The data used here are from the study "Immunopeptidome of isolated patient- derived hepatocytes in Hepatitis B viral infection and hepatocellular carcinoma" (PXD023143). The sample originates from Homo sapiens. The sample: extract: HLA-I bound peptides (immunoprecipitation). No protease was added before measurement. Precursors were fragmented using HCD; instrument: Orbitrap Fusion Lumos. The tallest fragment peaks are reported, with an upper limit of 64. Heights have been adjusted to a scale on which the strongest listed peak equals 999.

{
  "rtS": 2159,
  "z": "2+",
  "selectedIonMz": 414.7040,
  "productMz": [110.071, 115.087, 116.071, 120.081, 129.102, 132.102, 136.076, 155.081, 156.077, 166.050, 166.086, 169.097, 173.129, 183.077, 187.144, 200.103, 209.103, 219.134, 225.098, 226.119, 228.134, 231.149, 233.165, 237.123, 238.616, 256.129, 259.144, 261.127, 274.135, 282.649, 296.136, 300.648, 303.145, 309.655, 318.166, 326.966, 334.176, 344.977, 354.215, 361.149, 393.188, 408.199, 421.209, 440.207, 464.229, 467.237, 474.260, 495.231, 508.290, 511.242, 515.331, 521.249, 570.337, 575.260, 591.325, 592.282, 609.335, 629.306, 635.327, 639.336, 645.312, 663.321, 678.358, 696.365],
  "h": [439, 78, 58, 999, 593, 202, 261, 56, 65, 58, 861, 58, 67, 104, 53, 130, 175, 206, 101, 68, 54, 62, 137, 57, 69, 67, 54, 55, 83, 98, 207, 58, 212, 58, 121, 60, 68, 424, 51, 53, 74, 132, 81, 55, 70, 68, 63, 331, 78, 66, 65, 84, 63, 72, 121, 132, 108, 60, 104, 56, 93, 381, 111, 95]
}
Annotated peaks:
| m/z | ion |
|---|---|
| 166.086 | y1 +F |
| 237.123 | y2 +A |
| 334.176 | y3 +P |
| 421.209 | y4 +S |
| 629.306 | y6 +AH |
| 200.103 | b2 +AQ |
| 408.199 | b4 +AH |
| 495.231 | b5 +S |
| 592.282 | b6 +P |
| 663.321 | b7 +A |
| 183.077 | b2-NH3 |
| 575.260 | b6-NH3 |
| 645.312 | b7-H2O |
| 467.237 | a5 |
| 635.327 | a7 |
| 169.097 | PA internal |
| 209.103 | AH internal |
| 225.098 | HS internal |
| 256.129 | SPA internal |
| 296.136 | AHS internal |
| 393.188 | AHSP internal |
| 110.071 | immonium H |
| 120.081 | immonium F |
What it could be:
- AQAHSPAF	0.99
Mods: none
Calculated mass: 827.3926 Da
Precursor error: +1.0 ppm
Bonds covered: 5 of 7
Taxon: Homo sapiens
Precursor neutral mass: 827.393 Da
Order not fixed by the main ion series: A1-Q2, A3-H4